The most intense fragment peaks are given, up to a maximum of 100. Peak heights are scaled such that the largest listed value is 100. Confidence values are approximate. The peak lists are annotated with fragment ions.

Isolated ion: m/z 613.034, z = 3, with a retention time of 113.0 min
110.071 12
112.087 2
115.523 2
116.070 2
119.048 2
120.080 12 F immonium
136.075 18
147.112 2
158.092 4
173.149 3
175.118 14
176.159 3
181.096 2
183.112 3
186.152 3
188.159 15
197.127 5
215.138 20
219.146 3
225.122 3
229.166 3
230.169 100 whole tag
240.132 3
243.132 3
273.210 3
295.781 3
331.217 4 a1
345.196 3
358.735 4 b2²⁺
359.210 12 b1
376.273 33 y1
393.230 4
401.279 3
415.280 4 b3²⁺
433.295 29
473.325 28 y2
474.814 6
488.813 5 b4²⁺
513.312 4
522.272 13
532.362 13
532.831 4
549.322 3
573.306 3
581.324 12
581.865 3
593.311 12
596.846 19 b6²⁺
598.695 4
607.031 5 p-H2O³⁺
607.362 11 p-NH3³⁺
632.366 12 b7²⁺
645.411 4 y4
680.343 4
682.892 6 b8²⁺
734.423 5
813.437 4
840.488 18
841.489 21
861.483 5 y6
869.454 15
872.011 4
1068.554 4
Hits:
- [TMT6plex]-EK[TMT6plex]IFSEATPK[TMT6plex] (near certain)
Chemical formula: C76[13C]12H144N15[15N]3O23 | Calculated mass: 1836.0965 Da | Matched intensity: 45% | Species: Rattus norvegicus | Precursor neutral mass: 1836.080 Da | Order not shown by the fragments: S5-E6

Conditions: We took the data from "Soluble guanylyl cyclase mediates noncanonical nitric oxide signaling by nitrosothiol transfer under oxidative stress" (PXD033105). Organisms in this study: Mus musculus and Rattus norvegicus. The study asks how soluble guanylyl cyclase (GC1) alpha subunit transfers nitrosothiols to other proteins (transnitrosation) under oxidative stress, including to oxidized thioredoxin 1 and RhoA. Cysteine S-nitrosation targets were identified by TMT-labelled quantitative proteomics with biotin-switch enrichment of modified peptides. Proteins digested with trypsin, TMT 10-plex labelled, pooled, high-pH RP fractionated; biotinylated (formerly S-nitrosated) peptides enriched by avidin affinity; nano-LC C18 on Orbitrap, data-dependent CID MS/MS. The protease used was trypsin. Instrument for these spectra: Q Exactive HF.